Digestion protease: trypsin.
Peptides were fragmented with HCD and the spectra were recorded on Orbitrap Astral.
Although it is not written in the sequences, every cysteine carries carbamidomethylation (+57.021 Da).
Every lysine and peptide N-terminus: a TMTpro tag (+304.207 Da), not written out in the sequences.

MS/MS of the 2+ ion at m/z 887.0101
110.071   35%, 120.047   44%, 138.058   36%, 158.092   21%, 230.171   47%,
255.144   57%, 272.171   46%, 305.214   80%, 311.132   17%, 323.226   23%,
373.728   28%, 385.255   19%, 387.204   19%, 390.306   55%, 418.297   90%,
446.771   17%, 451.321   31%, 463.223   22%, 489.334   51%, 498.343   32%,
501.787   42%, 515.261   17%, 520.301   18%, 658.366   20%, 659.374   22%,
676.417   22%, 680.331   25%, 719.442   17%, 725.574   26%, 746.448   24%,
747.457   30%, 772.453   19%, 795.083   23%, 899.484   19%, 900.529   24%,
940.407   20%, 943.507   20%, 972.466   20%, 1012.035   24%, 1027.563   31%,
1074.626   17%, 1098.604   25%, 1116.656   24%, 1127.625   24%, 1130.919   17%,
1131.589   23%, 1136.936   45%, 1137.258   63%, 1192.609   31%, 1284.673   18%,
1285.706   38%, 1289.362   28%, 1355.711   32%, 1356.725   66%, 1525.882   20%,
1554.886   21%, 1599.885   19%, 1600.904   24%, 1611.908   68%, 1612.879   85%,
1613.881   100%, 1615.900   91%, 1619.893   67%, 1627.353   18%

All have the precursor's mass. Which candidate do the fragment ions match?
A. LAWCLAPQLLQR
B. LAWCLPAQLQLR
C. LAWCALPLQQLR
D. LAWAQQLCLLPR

LAWAQQLCLLPR, labeled D.

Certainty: 99%
Fragment ions: y2 (272.171), y3 (385.255), y4 (498.343), y5 (658.366), y8 (1027.563), y9 (1098.604), y10 (1284.673), y11 (1355.711), b1 (418.297), b2 (489.334), b4 (746.448), y1-NH3 (158.092), y2-NH3 (255.144), a1 (390.306), LCL internal (387.204), QLCL internal (515.261), tag ion (305.214)